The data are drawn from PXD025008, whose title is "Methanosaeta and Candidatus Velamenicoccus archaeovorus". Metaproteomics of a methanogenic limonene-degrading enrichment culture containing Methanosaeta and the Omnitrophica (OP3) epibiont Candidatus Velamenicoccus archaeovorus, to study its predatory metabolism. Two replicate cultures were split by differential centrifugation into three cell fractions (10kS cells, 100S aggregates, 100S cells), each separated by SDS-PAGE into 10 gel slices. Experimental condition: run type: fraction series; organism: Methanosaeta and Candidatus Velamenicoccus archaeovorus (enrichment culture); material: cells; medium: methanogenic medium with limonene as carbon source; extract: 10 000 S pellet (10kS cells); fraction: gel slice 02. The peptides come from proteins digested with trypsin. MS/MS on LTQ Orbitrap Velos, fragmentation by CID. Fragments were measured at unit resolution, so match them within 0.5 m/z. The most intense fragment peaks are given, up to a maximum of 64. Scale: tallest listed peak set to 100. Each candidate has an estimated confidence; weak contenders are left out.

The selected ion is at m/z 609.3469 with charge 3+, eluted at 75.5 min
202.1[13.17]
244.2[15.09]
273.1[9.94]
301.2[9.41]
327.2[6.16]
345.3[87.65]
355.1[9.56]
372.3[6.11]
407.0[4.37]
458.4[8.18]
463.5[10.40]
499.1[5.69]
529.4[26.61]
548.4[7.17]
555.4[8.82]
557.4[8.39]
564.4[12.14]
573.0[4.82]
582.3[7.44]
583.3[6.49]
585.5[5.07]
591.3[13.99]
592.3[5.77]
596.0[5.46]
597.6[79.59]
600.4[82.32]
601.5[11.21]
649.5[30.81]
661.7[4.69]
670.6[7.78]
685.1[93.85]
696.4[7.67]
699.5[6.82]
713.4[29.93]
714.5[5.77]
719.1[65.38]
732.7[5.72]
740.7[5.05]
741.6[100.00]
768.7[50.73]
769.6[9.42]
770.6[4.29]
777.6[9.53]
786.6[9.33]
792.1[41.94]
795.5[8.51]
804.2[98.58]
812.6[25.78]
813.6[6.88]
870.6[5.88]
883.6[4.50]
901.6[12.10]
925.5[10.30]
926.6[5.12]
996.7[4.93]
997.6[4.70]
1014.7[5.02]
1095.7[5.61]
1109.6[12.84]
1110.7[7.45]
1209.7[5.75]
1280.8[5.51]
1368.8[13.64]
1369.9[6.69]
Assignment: SNAVDLIVIDSVAALTPK
Confidence in the match: very high, 99%
Precursor error: -0.4 ppm
Explained intensity: 75%
Bond coverage: 13 of 17
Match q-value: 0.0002
Order taken from the database: S1-N2, V12-A13, P17-K18
Fragment ions:
- y2, 244.2
- y3, 345.3
- y4, 458.4
- y5, 529.4
- y7, 699.5
- y8, 786.6
- y9, 901.6
- y10, 1014.7
- y11++, 557.4
- y13++, 670.6
- y15++, 777.6
- b2, 202.1
- b3, 273.1
- b4, 372.3
- b7, 713.4
- b9, 925.5
- b9++, 463.5
- b11++, 564.4
- b13++, 649.5
- b14, 1368.8
- b14++, 685.1
- b15++, 741.6
- b16++, 792.1
- y3-H2O, 327.2
- y11-H2O, 1095.7
- y11-H2O++, 548.4
- y14-H2O++, 719.1
- y16-H2O++, 804.2
- b4-NH3, 355.1
- b7-NH3, 696.4
- b8-NH3, 795.5
- b11-H2O, 1109.6
- b11-H2O++, 555.4
- y6 or b6, 600.4
- b7 M+1, 714.5
- b9 M+1, 926.6
- b11-H2O M+1, 1110.7
- b14 M+1, 1369.9